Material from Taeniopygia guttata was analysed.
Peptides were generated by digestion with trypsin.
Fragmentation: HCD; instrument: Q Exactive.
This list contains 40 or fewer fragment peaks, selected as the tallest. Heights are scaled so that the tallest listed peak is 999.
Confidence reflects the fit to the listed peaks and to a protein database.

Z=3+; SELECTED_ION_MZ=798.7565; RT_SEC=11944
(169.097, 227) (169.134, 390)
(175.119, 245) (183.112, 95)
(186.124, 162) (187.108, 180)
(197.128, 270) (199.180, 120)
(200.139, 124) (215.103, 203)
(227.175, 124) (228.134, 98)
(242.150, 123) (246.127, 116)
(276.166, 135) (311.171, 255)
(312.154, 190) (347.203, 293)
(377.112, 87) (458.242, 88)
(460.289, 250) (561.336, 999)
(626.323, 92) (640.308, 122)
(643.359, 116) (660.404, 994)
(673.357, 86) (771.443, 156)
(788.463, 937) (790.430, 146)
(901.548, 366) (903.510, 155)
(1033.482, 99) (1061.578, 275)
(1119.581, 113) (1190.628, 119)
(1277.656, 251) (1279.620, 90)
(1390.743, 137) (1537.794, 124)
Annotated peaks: 175.119 y(1) +R; 276.166 y(2) +T; 347.203 y(3) +A; 460.289 y(4) +L; 561.336 y(5) +T; 660.404 y(6) +V; 788.463 y(7) +Q; 901.548 y(8) +L; 1061.578 y(9) +C(cam); 215.103 b(2) +VD; 312.154 b(3) +P; 771.443 y(7)-NH3; 187.108 a(2); 169.134 internal PV-CO; 197.128 internal PV; 200.139 internal QV-CO; 228.134 internal QV; 242.150 internal LQ; 311.171 internal PVN; 458.242 internal PVNF
Match: VDPVNFK(cm)FLSQC(cam)LQVTLATR (65%)